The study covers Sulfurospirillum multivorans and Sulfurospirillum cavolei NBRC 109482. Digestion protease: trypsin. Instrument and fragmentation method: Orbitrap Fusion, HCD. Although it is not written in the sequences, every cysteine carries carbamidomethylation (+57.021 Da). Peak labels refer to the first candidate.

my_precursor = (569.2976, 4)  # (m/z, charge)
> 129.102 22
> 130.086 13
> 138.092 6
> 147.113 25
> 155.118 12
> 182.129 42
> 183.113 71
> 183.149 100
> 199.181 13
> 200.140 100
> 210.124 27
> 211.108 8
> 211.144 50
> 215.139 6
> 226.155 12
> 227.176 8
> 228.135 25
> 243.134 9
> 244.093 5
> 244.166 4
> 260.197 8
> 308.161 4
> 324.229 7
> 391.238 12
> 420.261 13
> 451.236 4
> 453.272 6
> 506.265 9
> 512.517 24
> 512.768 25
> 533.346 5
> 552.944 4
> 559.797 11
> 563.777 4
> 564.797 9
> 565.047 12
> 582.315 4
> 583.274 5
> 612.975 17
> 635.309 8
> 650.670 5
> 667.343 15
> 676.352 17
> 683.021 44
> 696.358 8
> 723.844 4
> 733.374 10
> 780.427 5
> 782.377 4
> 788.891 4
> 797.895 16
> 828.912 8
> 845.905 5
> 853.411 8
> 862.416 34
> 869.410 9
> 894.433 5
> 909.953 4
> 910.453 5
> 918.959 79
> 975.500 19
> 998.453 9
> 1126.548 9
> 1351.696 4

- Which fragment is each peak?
  183.149 [internal-PI-28], 200.140 [a2], 918.959 [y15(2+)], 211.144 [internal-PI], 683.021 [y17(3+)], 862.416 [y14(2+)], 210.124 [b2-18], 147.113 [y1], 512.768 [y17(4+) 13C], 228.135 [b2], 512.517 [y17(4+)], 129.102 [y1-18], 975.500 [y16(2+)], 612.975 [y15(3+)], 676.352 [y11(2+)], 797.895 [y13(2+)], 667.343 [y11-18(2+)], 130.086 [y1-17], 199.181 [internal-II-28], 420.261 [b4-18], 565.047 [prec-17(4+)], 226.155 [internal-PK], 391.238 [y3], 733.374 [y12(2+)], 506.265 [y4], 998.453 [y8], 1126.548 [y9], 243.134 [internal-IE], 869.410 [y7], 564.797 [prec-18(4+)], 260.197 [y2], 635.309 [y5], 227.176 [internal-II], 853.411 [y14-18(2+)], 211.108 [b2-17], 696.358 [internal-PIIEEN], 324.229 [internal-PII], 453.272 [internal-PIIE], 215.139 [internal-IE-28], 910.453 [y15-17(2+)], 533.346 [b5-18], 650.670 [y16(3+)], 244.093 [internal-EN], 582.315 [internal-PIIEE], 782.377 [y6], 1351.696 [y11], 563.777 [y9(2+)], 308.161 [b3-17], 909.953 [y15-18(2+)], 788.891 [y13-18(2+)], 451.236 [y11(3+)]

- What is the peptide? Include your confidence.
  QVPIIEENPKKESFEDMIK
Match probability: 99%
Runners-up: none close